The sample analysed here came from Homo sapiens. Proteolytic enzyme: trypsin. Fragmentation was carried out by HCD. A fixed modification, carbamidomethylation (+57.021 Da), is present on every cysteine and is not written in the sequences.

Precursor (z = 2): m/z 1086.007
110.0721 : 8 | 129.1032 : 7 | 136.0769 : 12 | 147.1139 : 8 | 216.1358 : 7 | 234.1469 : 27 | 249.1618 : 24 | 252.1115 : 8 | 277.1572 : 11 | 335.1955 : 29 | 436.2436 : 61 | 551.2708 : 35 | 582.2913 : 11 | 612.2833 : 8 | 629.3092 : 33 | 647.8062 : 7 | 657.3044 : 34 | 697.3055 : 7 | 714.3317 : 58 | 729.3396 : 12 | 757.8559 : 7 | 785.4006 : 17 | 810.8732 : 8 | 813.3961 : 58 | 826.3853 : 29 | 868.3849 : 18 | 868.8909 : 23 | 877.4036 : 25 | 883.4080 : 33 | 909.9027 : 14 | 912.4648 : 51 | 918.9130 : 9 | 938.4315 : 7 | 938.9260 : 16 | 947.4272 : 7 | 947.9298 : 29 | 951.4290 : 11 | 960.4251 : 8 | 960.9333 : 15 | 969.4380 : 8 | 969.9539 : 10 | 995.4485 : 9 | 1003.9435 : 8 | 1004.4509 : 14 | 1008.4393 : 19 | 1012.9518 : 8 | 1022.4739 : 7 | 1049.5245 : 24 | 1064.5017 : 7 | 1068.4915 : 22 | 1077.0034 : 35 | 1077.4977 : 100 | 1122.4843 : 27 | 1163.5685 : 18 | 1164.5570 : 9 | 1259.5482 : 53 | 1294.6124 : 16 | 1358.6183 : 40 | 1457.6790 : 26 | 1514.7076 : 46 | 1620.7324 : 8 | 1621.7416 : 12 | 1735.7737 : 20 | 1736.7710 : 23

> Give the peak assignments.
y1 147.1139 | y2 234.1469 | y3 335.1955 | y4 436.2436 | y5 551.2708 | y7 877.4036 | y8 1008.4393 | y9 1122.4843 | y10 1259.5482 | y11 1358.6183 | y13 1514.7076 | y13(2+) 757.8559 | y14(2+) 826.3853 | y15(2+) 883.4080 | y16(2+) 947.9298 | b2 277.1572 | b5 657.3044 | b6 714.3317 | b7 813.3961 | b8 912.4648 | b9 1049.5245 | b10 1163.5685 | b10(2+) 582.2913 | b11 1294.6124 | b11(2+) 647.8062 | b12 1457.6790 | b12(2+) 729.3396 | b13 1620.7324 | b13(2+) 810.8732 | b14 1735.7737 | b14(2+) 868.3849 | b15(2+) 918.9130 | b16(2+) 969.4380 | b17(2+) 1012.9518 | y1-H2O 129.1032 | y2-H2O 216.1358 | y16-H2O(2+) 938.9260 | b6-NH3 697.3055 | b15-H2O(2+) 909.9027 | b16-H2O(2+) 960.4251 | b16-NH3(2+) 960.9333 | b17-H2O(2+) 1003.9435 | a2 249.1618 | a5 629.3092 | a7 785.4006 | parent-H2O(2+) 1077.0034 | parent-NH3(2+) 1077.4977 | internal-NH 252.1115 | imm(H) 110.0721 | imm(Y) 136.0769 | b14(2+) isotope 868.8909 | b17-H2O(2+) isotope 1004.4509 | b13 isotope 1621.7416 | b14 isotope 1736.7710

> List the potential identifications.
YIENHGVVHNMYYN(+0.98)TTSK (secure)

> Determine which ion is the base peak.
Ion parent-NH3(2+) is the peak at m/z 1077.4977: the whole peptide after loss of ammonia.

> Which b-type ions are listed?
b2, b5, b6, b7, b8, b9, b10, b11, b12, b13, b14, b15, b16 and b17.